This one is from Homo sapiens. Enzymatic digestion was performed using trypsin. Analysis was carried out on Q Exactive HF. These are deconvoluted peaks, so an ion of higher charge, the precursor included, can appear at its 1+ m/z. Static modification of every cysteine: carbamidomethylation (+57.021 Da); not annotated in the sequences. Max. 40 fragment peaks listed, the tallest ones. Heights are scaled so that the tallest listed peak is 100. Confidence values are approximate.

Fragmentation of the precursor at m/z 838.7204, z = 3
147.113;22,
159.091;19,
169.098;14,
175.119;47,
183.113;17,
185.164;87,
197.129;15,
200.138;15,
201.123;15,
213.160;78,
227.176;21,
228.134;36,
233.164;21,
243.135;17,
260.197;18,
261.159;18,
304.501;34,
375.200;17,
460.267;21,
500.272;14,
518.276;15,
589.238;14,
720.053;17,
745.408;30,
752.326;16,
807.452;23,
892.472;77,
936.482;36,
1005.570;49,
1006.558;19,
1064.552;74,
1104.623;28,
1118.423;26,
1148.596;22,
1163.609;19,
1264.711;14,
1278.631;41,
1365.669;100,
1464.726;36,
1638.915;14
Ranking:
- SKDEEADNDNYEVLFNLEELK (prob. 0.90)
Modifications: none
Chemical formula: C108H164N26O43
Calculated mass: 2513.1446 Da
Precursor error: -2.1 ppm
Backbone bonds with an ion: 9 of 20
From protein: Prolyl endopeptidase-like (PREPL, Q4J6C6)
Precursor neutral mass: 2513.139 Da
Order taken from the database: S1-E5, A6-N10, Y11-E12, N16-L17
Peak identities: y1 (147.113), y2 (260.197), internal LFN (375.200), y4-H2O (500.272), y4 (518.276), b5 (589.238), y6 (745.408), y7 (892.472), y8 (1005.570), y9 (1104.623), b10 (1118.423)